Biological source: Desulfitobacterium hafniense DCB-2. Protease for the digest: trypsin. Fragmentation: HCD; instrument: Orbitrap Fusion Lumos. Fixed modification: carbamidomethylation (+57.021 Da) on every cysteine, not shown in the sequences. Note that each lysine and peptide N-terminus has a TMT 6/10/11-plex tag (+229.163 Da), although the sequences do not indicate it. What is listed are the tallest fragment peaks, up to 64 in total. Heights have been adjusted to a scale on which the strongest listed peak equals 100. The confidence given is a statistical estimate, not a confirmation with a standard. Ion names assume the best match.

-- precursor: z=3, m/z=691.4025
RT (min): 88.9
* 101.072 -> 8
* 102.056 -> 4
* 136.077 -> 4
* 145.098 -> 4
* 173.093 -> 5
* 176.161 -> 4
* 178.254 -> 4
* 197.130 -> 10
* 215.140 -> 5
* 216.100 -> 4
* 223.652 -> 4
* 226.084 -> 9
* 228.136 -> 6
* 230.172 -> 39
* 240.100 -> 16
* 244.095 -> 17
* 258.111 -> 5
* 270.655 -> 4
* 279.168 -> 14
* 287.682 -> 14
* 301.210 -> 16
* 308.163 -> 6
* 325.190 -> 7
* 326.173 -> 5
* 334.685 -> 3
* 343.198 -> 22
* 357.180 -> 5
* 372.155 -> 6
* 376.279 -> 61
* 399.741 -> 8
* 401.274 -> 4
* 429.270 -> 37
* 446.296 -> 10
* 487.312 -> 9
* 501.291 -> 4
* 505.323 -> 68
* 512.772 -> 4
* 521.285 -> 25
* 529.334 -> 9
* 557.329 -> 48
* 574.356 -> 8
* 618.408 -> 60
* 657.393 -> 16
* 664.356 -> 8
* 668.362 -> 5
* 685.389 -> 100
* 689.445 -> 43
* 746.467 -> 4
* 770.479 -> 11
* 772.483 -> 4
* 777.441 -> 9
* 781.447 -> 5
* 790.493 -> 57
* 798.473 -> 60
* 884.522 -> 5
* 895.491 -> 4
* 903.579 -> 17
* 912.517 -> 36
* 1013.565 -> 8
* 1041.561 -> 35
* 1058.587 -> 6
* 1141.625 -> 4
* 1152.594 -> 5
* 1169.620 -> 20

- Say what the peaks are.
  y1 +K at 376.279 | y2 +E at 505.323 | y3 +L at 618.408 | y4 +A at 689.445 | y5 +T at 790.493 | y6 +L at 903.579 | b1 +A at 301.210 | b2 +Q at 429.270 | b3 +Q at 557.329 | b4 +Q at 685.389 | b5 +L at 798.473 | b6 +N at 912.517 | b7 +E at 1041.561 | b8 +Q at 1169.620 | y2-H2O at 487.312 | y5-H2O at 772.483 | b4-NH3 at 668.362 | b5-NH3 at 781.447 | b6-NH3 at 895.491 | b8-NH3 at 1152.594 | a2 at 401.274 | a3 at 529.334 | a4 at 657.393 | a5 at 770.479 | a6 at 884.522 | a7 at 1013.565 | a8 at 1141.625 | int(TA-CO) at 145.098 | int(TA) at 173.093 | int(LT-H2O) at 197.130 | int(LT) at 215.140 | int(NE-CO) at 216.100 | int(NE-H2O) at 226.084 | int(LN) at 228.136 | int(EQ-H2O) at 240.100 | int(NE) at 244.095 | int(EQ) at 258.111 | int(QLT-H2O) at 325.190 | int(QLT) at 343.198 | int(LNE) at 357.180 | int(NEQ) at 372.155 | immonium Q at 101.072 | immonium E at 102.056 | tag ion at 230.172

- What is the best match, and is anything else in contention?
  1. AQQQLNEQLTALEK, firm

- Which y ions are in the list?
  y1, y2, y3, y4, y5 and y6.

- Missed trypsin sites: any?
  The peptide contains none.

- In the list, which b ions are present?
  b1, b2, b3, b4, b5, b6, b7 and b8.

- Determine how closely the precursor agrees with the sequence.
  Using the theoretical m/z of 691.3966, one obtains an error of +8.6 ppm.